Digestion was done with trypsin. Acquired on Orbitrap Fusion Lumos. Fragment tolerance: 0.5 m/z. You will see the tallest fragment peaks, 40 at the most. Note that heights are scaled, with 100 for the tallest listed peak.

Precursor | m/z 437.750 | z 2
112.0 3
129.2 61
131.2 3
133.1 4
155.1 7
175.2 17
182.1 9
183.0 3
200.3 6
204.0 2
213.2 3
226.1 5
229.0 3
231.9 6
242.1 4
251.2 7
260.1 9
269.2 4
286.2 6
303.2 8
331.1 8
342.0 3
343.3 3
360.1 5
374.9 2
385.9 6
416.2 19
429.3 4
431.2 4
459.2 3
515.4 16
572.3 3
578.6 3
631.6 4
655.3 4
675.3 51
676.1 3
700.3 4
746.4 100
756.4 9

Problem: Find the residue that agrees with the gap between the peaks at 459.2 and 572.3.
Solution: For a gap of 113.1, the match is leucine or isoleucine (L/I), with residue mass 113.1.

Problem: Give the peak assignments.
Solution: y1+ (175.2), y2+ (303.2), y3+ (416.2), y4+ (515.4), y5+ (675.3), y6+ (746.4), b2+ (200.3), b3+ (360.1), b4+ (459.2), b5+ (572.3), b6+ (700.3), y2-NH3+ (286.2), b2-H2O+ (182.1)

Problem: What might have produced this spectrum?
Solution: KAC[Carbamidomethyl]VLQR
ID confidence: 99%

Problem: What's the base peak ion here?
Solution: The peak at m/z 746.4 is assigned to y6+, which represents the last 6 residues (ACVLQR), charge 1+.

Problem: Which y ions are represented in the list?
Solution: y1, y2, y3, y4, y5 and y6.

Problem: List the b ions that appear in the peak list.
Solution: b2, b3, b4, b5 and b6.

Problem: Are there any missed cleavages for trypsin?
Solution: 1 left uncut: after K1.